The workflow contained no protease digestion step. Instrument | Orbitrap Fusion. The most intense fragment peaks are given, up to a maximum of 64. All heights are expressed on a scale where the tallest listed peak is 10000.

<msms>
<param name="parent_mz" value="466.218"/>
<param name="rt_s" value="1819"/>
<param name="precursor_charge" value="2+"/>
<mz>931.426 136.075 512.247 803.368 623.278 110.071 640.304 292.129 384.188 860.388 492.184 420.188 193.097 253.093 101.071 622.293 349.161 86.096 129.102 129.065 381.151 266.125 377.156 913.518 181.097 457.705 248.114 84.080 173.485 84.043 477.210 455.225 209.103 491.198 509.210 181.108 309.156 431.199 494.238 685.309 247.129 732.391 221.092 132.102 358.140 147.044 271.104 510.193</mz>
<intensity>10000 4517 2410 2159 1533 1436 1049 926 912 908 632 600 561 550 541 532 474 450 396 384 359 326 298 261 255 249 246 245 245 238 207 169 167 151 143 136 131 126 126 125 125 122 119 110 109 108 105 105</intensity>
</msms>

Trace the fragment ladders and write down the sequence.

A precursor at m/z 466.218 with charge 2+ means a neutral mass of 930.421 Da.

Stepping through the y ions from the C-terminus, beginning from water plus a proton (19.018):
y1 132.102: +113.084 = L/I
y2 247.129: +115.027 = D
y3 384.188: +137.059 = H
y4 455.225: +71.037 = A
y5 512.247: +57.022 = G
y6 640.304: +128.057 = Q
y7 803.368: +163.064 = Y
y8 860.388: +57.020 = G
From the end of the y ladder to the whole peptide (MH+): 71.04 = A

From the N-terminus, the b series, with one proton (1.007) as its origin:
b ion 129.065: +128.058 = possibly Q, or A + G (order not shown)
b ion 292.129: +163.064 = Y
b ion 420.188: +128.059 = Q
b ion 477.210: +57.022 = G
b ion 685.309: +208.099 = possibly A + H (order not shown)
Interval from the last b ion to the full peptide (MH+ less H2O): 228.11 = possibly D + L/I, or E + V, or M + P (order not shown)

Match: AGYQGAHDL, calculated mass 930.420 Da. Telling L from I takes more than these masses.

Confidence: secure
Peak assignments: immonium Q-NH3 84.04, immonium L/I 86.10, a2 101.07, immonium H 110.07, b2 129.07, y1 132.10, immonium Y 136.08, internal AH-CO 181.11, internal GY-CO 193.10, internal AH 209.10, internal GY 221.09, y2 247.13, internal HD 253.09, internal GAH 266.13, b3 292.13, internal GAHD 381.15, y3 384.19, b4 420.19, y4 455.23, precursor-NH3 2+ 457.71, b5 477.21, y5-H2O 494.24, y5 512.25, y6-H2O 622.29, y6-NH3 623.28, y6 640.30, b7 685.31, y7 803.37, y8 860.39, precursor 931.43